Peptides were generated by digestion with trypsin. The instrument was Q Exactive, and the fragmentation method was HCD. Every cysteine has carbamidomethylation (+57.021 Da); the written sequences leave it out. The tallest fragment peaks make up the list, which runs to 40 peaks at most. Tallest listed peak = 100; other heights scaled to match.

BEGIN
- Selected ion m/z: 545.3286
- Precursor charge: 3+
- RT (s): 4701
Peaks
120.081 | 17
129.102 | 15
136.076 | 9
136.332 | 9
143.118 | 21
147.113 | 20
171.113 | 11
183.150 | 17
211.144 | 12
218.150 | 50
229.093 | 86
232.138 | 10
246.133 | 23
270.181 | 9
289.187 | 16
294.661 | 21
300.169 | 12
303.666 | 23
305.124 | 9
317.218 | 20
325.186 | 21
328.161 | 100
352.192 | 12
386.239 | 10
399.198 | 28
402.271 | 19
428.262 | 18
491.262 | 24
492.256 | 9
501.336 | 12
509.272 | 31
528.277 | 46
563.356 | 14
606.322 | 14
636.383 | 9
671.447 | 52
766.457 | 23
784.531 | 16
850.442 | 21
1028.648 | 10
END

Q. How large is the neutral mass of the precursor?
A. Using (m/z − 1.00728) × 3, the mass is 1632.964 Da.

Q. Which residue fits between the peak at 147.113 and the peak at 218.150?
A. Gap: 71.037 | Match: alanine (A) | Residue mass: 71.037

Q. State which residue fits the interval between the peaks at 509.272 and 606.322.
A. They sit 97.050 apart, and that matches proline (P) (residue mass 97.053).

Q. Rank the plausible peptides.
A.
  PLNPSPPFLGLVLAAK, 0.99

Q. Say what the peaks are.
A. 120.081 -> imm. F, 129.102 -> y(1)-H2O, 143.118 -> internal-LG-CO, 147.113 -> y(1), 171.113 -> internal-LG, 183.150 -> a(2), 211.144 -> b(2), 218.150 -> y(2), 270.181 -> internal-GLV, 289.187 -> y(3), 325.186 -> b(3), 402.271 -> y(4), 491.262 -> b(5)-H2O, 501.336 -> y(5), 509.272 -> b(5), 563.356 -> y(11)^2+, 606.322 -> b(6), 671.447 -> y(7), 784.531 -> y(8), 850.442 -> b(8), 1028.648 -> y(10)

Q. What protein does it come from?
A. CTP synthase (PSYICH_LOCUS13932, A0A9P0D6P0), residues 537 to 552.

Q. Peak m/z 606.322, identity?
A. m/z 606.322 is b(6): the first 6 residues (PLNPSP), charge 1+.